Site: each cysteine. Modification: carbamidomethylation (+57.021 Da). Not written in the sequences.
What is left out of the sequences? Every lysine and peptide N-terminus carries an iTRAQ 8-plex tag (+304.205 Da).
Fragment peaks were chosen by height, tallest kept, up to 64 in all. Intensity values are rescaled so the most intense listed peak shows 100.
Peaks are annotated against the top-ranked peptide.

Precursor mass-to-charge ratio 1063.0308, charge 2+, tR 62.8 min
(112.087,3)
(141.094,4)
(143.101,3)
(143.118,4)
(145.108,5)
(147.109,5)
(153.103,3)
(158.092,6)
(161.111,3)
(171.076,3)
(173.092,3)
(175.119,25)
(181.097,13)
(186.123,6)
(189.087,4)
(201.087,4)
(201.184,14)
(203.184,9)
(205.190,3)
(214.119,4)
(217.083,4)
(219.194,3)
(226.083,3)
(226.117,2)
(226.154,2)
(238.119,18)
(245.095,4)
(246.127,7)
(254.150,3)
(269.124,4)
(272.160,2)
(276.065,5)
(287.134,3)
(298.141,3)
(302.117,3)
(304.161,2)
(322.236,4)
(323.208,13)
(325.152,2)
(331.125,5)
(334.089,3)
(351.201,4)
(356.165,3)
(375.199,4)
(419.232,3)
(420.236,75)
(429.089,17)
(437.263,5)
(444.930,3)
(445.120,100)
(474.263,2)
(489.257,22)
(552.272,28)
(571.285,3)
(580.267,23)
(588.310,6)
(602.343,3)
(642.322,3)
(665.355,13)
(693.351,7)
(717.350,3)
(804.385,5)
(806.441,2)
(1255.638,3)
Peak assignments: y1 (175.119); y2 (304.161); y3 (375.199); y4 (474.263); y5 (588.310); y6 (717.350); y7 (804.385); b1 (420.236); b2 (580.267); b3 (693.351); b4 (806.441); y1-NH3 (158.092); y2-NH3 (287.134); y5-NH3 (571.285); y12-CH4SO (1255.638); a2 (552.272); a3 (665.355); int(GIT-H2O) (254.150); int(GIT) (272.160); int(PM[+15.9949]G) (302.117); int(SEN) (331.125); imm R-NH3 (112.087)
Best hit: DCLIPM[+15.9949]GITSENVAER, 99%
Modified residues: oxidation on M6
Formula: C81[13C]7H149N24[15N]O31S2
Calculated mass: 2124.0498 Da
Precursor error: -1.3 ppm

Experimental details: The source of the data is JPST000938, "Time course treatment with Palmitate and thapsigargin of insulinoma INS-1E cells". The sample originates from Rattus rattus. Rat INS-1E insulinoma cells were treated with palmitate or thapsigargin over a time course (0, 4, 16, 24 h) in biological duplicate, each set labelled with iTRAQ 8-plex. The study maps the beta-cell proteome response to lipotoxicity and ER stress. Sample conditions: material: INS-1E insulinoma cells; strain: INS-1E. Protein digestion was performed with trypsin. Spectra from LTQ Orbitrap Velos, fragmentation method HCD.